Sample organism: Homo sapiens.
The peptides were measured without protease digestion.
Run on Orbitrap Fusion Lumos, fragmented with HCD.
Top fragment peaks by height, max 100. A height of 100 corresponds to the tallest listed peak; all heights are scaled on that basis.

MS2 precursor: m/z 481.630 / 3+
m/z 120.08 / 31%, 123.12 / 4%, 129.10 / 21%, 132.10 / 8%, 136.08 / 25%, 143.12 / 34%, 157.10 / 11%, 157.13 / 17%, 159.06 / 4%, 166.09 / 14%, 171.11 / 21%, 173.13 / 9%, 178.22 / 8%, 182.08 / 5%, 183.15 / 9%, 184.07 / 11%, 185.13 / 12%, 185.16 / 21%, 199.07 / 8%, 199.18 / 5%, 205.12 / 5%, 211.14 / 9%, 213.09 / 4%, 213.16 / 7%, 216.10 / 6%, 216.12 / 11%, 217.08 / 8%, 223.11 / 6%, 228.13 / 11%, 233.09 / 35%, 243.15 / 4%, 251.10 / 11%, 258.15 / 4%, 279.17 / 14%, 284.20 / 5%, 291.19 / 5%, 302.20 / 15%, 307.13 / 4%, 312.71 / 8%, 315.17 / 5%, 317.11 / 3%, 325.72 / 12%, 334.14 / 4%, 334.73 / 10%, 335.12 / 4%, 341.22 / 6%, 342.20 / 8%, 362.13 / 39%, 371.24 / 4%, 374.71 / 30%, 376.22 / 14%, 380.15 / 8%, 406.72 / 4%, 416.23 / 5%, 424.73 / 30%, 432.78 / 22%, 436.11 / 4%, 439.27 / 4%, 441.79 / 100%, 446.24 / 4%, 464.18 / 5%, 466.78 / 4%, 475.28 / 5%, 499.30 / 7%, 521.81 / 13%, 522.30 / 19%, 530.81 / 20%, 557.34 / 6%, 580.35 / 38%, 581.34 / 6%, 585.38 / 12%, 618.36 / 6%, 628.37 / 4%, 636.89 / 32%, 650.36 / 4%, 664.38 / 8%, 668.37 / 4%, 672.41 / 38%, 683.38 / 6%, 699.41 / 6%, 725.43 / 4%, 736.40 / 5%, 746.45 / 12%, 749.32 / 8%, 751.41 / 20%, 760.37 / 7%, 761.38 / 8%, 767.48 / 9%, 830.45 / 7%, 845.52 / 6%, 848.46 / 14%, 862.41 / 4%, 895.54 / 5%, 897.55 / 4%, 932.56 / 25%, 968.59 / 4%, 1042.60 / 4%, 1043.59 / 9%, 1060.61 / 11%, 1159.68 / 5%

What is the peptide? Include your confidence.
VAIVQSVKNKPLF
Confidence: secure, 99%

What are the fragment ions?
- 580.35: y10^2
- 672.41: y12^2
- 143.12: a2
- 636.89: y11^2
- 120.08: imm. F
- 932.56: y8
- 171.11: b2
- 530.81: y9^2
- 522.30: y9-17^2
- 376.22: y3
- 279.17: y2
- 166.09: y1
- 521.81: y9-18^2
- 746.45: y6
- 1060.61: y9
- 1043.59: y9-17
- 845.52: y7
- 618.36: y5
- 341.22: internal-IVQ
- 284.20: b3
- 1159.68: y10
- 315.17: internal-VQS
- 1042.60: y9-18
- 628.37: y11-17^2
- 371.24: internal-KNK
- 466.78: y8^2

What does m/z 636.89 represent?
Ion y11^2 is the peak at m/z 636.89: the last 11 residues (IVQSVKNKPLF), charge 2+.